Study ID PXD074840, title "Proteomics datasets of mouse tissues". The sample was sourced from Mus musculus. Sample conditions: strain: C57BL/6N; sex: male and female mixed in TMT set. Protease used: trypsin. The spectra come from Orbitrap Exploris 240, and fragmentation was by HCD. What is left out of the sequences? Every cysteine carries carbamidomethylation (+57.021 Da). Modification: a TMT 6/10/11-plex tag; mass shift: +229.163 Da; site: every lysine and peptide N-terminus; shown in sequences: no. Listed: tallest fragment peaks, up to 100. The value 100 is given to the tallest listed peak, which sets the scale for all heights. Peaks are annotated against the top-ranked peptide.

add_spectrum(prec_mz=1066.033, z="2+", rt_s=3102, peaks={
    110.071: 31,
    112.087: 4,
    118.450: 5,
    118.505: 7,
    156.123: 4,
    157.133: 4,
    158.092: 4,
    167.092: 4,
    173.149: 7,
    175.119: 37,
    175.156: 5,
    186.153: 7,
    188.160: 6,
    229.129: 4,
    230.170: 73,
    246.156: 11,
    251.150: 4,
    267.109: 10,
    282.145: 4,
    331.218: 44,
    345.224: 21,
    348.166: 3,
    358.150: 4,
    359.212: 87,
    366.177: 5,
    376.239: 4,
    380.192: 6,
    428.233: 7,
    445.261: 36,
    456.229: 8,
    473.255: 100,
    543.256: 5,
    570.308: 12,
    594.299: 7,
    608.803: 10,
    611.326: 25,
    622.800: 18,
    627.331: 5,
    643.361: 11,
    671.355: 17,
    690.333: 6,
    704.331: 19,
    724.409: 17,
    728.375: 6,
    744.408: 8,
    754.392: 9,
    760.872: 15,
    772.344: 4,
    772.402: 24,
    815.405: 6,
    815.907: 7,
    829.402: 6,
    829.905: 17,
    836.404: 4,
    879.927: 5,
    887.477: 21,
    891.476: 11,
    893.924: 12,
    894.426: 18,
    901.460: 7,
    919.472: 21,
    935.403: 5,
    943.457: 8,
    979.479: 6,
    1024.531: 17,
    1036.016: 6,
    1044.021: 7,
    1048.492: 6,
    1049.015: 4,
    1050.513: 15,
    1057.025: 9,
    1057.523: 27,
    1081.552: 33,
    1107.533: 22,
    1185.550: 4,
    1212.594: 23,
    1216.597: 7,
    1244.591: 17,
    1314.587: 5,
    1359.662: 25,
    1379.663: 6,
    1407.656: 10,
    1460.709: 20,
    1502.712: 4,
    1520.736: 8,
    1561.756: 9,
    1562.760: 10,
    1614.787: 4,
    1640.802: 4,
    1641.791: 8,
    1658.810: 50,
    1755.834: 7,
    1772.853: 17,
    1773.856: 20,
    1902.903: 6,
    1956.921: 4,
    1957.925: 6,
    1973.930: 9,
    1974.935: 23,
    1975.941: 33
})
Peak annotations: {"b2": 473.255, "b1": 359.212, "cleaved tag": 230.170, "y14": 1658.810, "a1": 331.218, "y1": 175.119, "a2": 445.261, "y9": 1081.552, "immonium H": 110.071, "p-NH3(2+)": 1057.523, "y11": 1359.662, "y5": 611.326, "b5": 772.402, "y10": 1212.594, "b8": 1107.533, "y7": 887.477, "y3": 345.224, "b6": 919.472, "y15 M+1": 1773.856, "y12": 1460.709, "b10(2+)": 704.331, "b13(2+) M+1": 894.426, "b9(2+)": 622.800, "y8": 1024.531, "b4": 671.355, "y6": 724.409, "y14(2+)": 829.905, "y15": 1772.853, "b9": 1244.591, "b7": 1050.513, "b11(2+)": 760.872, "b13(2+)": 893.924, "b3": 570.308, "a4": 643.361, "y2": 246.156, "a6": 891.476, "b10": 1407.656, "internal HE": 267.109, "y13 M+1": 1562.760, "p-H2O(2+)": 1057.025, "y13": 1561.756, "b5-H2O": 754.392, "b2-NH3": 456.229, "b11": 1520.736, "b14(2+)": 943.457, "a5": 744.408, "y14-NH3": 1641.791, "y5-NH3": 594.299, "a9": 1216.597, "b6-H2O": 901.460, "y15-NH3": 1755.834, "b12(2+)": 829.402, "internal LHE": 380.192, "a10": 1379.663, "internal YLHE": 543.256, "internal HEV": 366.177, "y1-NH3": 158.092, "internal LH": 251.150, "internal GHY": 358.150, "y2-NH3": 229.129, "immonium R-NH3": 112.087, "internal HEV-H2O": 348.166}
Top hit: ENPTTFMGHYLHEVAR (99%)
Modified residues: only the fixed ones; Molecular formula: C92[13C]4H144N25[15N]O27S; Cleavages seen: 15 of 15; Taxon: Mus musculus; Measured neutral mass: 2130.051 Da; Order not fixed by the main ion series: none